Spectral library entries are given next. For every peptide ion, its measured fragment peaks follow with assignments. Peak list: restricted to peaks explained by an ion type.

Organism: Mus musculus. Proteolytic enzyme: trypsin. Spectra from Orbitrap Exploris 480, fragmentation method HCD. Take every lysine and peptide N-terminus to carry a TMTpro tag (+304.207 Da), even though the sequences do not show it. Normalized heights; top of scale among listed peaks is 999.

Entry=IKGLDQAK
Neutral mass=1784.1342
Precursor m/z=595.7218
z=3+
| Product m/z | height | ion |
| :--- | :--- | :--- |
| 305.216 | 748 | whole tag |
| 390.305 | 447 | a1 |
| 418.301 | 867 | b1 |
| 425.804 | 201 | b2(2+) |
| 451.322 | 999 | y1 |
| 454.315 | 215 | b3(2+) |
| 522.360 | 547 | y2 |
| 568.372 | 925 | b5(2+) |
| 632.401 | 285 | b6(2+) |
| 633.391 | 389 | y3-NH3 |
| 650.418 | 908 | y3 |
| 667.917 | 268 | b7(2+) |
| 684.432 | 348 | y7(2+) |
| 765.445 | 562 | y4 |
| 878.525 | 205 | y5 |
| 935.552 | 674 | y6 |
| 1135.730 | 259 | b5 |
END
P(correct): 99%

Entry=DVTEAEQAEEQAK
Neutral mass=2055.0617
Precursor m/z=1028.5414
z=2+
| Product m/z | height | ion |
| :--- | :--- | :--- |
| 305.216 | 493 | whole tag |
| 420.243 | 999 | b1 |
| 451.323 | 968 | y1 |
| 519.312 | 523 | b2 |
| 522.359 | 621 | y2 |
| 620.359 | 563 | b3 |
| 633.391 | 211 | y3-NH3 |
| 650.419 | 329 | y3 |
| 749.404 | 910 | b4 |
| 761.453 | 253 | y4-H2O |
| 779.466 | 375 | y4 |
| 820.440 | 778 | b5 |
| 908.503 | 388 | y5 |
| 949.484 | 882 | b6 |
| 979.543 | 417 | y6 |
| 1019.540 | 210 | p-H2O(2+) |
| 1020.029 | 213 | p-NH3(2+) |
| 1077.546 | 796 | b7 |
| 1107.603 | 339 | y7 |
| 1148.581 | 482 | b8 |
| 1277.623 | 296 | b9 |
| 1307.683 | 306 | y9 |
| 1406.667 | 509 | b10 |
| 1636.846 | 286 | y12 |
END
P(correct): 99%

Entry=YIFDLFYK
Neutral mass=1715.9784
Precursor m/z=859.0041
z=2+
| Product m/z | height | ion |
| :--- | :--- | :--- |
| 120.082 | 923 | immonium F |
| 136.077 | 427 | immonium Y |
| 305.216 | 722 | whole tag |
| 376.190 | 174 | internal IFD |
| 440.286 | 319 | a1 |
| 451.323 | 999 | y1 |
| 468.281 | 945 | b1 |
| 581.366 | 513 | b2 |
| 614.388 | 430 | y2 |
| 728.438 | 157 | b3 |
| 761.458 | 314 | y3 |
| 843.464 | 894 | b4 |
| 874.542 | 317 | y4 |
| 956.549 | 509 | b5 |
| 989.571 | 109 | y5 |
| 1075.626 | 131 | a6 |
| 1103.619 | 355 | b6 |
| 1136.646 | 174 | y6 |
END
P(correct): 99%